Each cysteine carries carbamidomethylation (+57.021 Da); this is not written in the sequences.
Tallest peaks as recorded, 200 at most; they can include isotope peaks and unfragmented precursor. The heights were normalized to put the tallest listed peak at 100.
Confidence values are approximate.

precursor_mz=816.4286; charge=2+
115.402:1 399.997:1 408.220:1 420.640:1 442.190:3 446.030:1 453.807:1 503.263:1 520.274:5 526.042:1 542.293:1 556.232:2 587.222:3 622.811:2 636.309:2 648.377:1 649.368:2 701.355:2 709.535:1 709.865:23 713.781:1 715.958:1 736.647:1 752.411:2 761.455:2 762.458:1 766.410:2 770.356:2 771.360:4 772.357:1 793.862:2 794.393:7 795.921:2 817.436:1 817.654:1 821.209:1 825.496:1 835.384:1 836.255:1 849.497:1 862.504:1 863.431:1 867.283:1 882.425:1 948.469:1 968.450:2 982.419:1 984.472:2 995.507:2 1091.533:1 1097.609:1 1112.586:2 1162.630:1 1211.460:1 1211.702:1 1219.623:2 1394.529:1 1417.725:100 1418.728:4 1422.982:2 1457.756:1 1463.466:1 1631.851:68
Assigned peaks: {"520.27": "y4+", "648.38": "y5+", "761.46": "y6+", "862.50": "y7+", "1219.62": "y11+", "1417.73": "y13+", "770.36": "b8+", "1112.59": "b11+", "1631.85": "p+", "442.19": "int PTGAD", "556.23": "int PTGADN", "762.46": "y6+ 13C", "1418.73": "y13+ 13C"}
Plausible peptides:
* TLPTGADNTLKPFEK [moderate]

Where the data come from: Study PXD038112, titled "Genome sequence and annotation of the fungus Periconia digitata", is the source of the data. The biological material was derived from Periconia digitata. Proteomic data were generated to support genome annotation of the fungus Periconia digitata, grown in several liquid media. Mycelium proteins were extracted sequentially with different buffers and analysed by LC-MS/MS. Sample details: strain: Y3 (CNCM I-4278); material: mycelium. Peptides were produced with trypsin as the protease. Analysis was carried out on timsTOF Pro.